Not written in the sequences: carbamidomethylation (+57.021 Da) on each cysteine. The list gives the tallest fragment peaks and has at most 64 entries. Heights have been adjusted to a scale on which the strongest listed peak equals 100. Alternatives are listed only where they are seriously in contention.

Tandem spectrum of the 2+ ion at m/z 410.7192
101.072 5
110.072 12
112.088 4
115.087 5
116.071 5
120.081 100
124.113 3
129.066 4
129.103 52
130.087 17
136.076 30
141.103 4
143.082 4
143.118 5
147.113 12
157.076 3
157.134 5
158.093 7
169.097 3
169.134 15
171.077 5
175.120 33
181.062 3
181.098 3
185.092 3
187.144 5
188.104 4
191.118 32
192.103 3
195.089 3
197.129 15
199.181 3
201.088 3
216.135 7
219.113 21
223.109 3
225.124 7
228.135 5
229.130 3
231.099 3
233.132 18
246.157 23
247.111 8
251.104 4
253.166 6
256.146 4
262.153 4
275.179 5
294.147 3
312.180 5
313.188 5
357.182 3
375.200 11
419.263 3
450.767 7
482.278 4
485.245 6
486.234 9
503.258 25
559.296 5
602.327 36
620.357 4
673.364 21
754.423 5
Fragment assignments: 175.120 (y1+ +R); 246.157 (y2+ +A); 375.200 (y3+ +E); 503.258 (y4+ +Q); 602.327 (y5+ +V); 673.364 (y6+ +A); 219.113 (b2+ +FA); 158.093 (y1-NH3+); 229.130 (y2-NH3+); 485.245 (y4-H2O+); 486.234 (y4-NH3+); 191.118 (a2+); 201.088 (int EA); 228.135 (int VQ); 101.072 (Imm-Q); 112.088 (Imm-R-NH3); 120.081 (Imm-F)
First choice: FAVQEAR
Reliability: 99%
Lower-ranked matches: -
PTMs: none
Chemical formula: C36H57N11O11
Theoretical neutral mass: 819.4239 Da
Explained intensity: 50%
Backbone bonds with an ion: 6 of 6
Taxon: Neurospora crassa
Residues whose order the peaks leave open: none

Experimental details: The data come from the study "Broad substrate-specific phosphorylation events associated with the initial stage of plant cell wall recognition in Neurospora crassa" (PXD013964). Species of origin: Neurospora crassa. Proteins were digested with trypsin. Instrument used: Q Exactive.